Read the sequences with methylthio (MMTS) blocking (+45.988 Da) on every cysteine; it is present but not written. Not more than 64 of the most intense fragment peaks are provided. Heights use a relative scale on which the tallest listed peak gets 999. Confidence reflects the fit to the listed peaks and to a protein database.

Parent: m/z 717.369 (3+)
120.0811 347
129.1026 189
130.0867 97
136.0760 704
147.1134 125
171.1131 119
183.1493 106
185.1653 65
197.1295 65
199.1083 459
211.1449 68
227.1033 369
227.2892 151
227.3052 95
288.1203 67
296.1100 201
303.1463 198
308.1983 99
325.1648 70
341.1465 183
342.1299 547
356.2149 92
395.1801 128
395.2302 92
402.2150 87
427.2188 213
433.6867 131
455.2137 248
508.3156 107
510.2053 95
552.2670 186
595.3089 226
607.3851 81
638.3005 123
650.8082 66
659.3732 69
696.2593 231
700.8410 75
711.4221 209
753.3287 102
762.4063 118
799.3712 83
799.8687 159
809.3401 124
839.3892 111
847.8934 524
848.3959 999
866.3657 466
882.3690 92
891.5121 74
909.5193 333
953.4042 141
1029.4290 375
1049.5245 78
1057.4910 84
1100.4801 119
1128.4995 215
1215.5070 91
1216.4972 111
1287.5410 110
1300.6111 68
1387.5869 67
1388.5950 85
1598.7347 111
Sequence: HEDAENIGYVIPTPVIVHF [0.99]
Elemental formula: C100H148N24O29
Share of listed intensity explained: 33%
Bond coverage: 9 of 18
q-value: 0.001
Observed mass: 2149.085 Da
Peak labels: 303.1463: y2 +HF, 402.2150: y3 +V, 711.4221: y6 +PVI, 356.2149: y6++, 909.5193: y8 +PT, 696.2593: b6, 809.3401: b7 +I, 866.3657: b8 +G, 433.6867: b8++, 1029.4290: b9 +Y, 1128.4995: b10 +V, 891.5121: y8-H2O, 395.2302: int PTPV, 508.3156: int PTPVI, 607.3851: int PTPVIV, 120.0811: imm. F, 136.0760: imm. Y

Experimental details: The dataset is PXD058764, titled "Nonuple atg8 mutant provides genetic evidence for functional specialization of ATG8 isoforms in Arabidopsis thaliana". The sample under study is from Arabidopsis thaliana. Sample conditions: strain: Col-0; material: seedlings, 7-day-old; extract: streptavidin pull-down of biotinylated proteins, on-bead trypsin digest. The peptides come from proteins digested with trypsin. These are HCD spectra acquired on Orbitrap Exploris 480.